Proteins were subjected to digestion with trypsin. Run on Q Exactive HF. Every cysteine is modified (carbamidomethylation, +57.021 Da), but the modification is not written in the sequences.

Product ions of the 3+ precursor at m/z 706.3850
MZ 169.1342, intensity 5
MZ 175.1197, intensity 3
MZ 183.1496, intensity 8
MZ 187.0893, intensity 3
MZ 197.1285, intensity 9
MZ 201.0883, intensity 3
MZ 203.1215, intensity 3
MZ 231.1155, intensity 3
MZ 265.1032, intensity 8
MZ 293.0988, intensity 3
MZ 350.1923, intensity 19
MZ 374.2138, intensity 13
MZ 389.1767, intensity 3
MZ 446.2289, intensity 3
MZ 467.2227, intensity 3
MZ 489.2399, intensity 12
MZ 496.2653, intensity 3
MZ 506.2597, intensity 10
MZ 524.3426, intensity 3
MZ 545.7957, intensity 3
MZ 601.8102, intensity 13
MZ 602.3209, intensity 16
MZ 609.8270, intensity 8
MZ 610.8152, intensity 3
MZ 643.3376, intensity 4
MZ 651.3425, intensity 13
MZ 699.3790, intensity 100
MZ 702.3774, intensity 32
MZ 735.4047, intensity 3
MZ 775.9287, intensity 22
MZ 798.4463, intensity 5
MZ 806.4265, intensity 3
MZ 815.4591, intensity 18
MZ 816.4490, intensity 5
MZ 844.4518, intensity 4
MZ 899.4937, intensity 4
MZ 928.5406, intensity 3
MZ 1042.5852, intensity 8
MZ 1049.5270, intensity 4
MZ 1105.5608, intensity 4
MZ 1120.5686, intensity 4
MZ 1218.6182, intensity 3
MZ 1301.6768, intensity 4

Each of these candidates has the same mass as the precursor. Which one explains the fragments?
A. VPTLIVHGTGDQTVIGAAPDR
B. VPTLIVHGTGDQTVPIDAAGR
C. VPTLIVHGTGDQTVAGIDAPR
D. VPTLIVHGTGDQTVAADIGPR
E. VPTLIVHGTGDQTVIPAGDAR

Candidate B, VPTLIVHGTGDQTVPIDAAGR.

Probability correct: 0.99
Peak annotations: 699.3790: y7; 350.1923: y7++; 602.3209: y6; 651.3425: b13-H2O++; 374.2138: y4; 489.2399: y5; 197.1285: b2; 609.8270: b12++; 798.4463: y8; 169.1342: a2; 899.4937: y9; 1301.6768: b13-H2O; 175.1197: y1; 524.3426: b5; 545.7957: b11++
Apparently also in the isolation window: GALQNIIPASTGAAK, 2+, precursor 706.40. Ions: 702.3774: y8; 815.4591: y9; 928.5406: y10; 1042.5852: y11